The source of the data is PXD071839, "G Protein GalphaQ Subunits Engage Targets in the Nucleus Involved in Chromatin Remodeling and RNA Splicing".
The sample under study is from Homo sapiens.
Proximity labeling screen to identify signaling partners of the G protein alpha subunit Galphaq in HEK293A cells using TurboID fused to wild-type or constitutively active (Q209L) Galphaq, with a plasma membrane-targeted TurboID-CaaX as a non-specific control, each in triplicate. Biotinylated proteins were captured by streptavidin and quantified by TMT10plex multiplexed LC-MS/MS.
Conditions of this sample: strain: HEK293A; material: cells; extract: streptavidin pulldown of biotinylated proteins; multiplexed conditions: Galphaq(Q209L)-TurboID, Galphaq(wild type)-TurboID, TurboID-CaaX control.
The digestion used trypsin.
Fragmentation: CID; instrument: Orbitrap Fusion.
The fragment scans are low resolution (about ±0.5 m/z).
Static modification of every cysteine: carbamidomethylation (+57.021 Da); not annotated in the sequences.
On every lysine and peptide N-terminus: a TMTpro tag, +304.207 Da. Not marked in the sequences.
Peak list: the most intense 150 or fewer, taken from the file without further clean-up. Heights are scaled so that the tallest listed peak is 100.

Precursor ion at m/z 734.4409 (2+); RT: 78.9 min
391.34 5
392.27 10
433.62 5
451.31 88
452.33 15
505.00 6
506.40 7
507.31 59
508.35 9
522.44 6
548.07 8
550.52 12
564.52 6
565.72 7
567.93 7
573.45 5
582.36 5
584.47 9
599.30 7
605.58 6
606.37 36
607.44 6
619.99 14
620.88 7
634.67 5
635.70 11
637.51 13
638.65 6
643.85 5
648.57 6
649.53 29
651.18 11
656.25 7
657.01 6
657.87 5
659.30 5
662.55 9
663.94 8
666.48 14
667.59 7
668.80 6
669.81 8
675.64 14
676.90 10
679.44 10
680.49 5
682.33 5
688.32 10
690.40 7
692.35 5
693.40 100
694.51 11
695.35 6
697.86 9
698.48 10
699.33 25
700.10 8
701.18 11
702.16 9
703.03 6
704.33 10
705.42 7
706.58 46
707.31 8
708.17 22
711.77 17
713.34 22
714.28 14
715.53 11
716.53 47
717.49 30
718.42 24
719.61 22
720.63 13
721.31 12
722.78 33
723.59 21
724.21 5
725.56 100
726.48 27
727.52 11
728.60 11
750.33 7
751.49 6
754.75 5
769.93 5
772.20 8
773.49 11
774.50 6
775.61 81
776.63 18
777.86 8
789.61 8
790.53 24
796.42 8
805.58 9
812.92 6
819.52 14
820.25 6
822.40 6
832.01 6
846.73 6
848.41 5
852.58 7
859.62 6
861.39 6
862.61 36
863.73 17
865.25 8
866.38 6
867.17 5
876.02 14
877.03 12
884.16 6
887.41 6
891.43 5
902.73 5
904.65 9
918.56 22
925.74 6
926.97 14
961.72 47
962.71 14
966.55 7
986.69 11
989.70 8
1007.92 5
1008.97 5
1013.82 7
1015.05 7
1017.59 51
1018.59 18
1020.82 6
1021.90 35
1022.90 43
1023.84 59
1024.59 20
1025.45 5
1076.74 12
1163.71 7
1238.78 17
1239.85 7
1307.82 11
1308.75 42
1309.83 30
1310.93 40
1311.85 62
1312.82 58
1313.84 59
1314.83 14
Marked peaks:
ion	m/z
b_1+	392.27
y_1+	451.31
y_1+ M+1	452.33
b_2+	507.31
b_2+ M+1	508.35
y_2+	550.52
b_3+	606.37
b_3+ M+1	607.44
b_4+	693.40
b_4+ M+1	694.51
parent-H2O++	725.56
y_4+	775.61
y_4+ M+1	776.63
b_5+	790.53
y_5+	862.61
y_5+ M+1	863.73
b_6+	918.56
y_6+	961.72
y_6+ M+1	962.71
b_7+	1017.59
b_7+ M+1	1018.59
y_7+	1076.74
Match: SDVSPQVK (very strong)
PTMs: only the fixed ones; Chemical formula: C52[13C]14H112N12[15N]4O20; Mass error: +5.6 ppm; Intensity explained: 32%; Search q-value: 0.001; From protein: MAP7 domain-containing protein 2 (MAP7D2, Q96T17); Organism: Homo sapiens; Observed mass: 1466.867 Da; Residues whose order the peaks leave open: none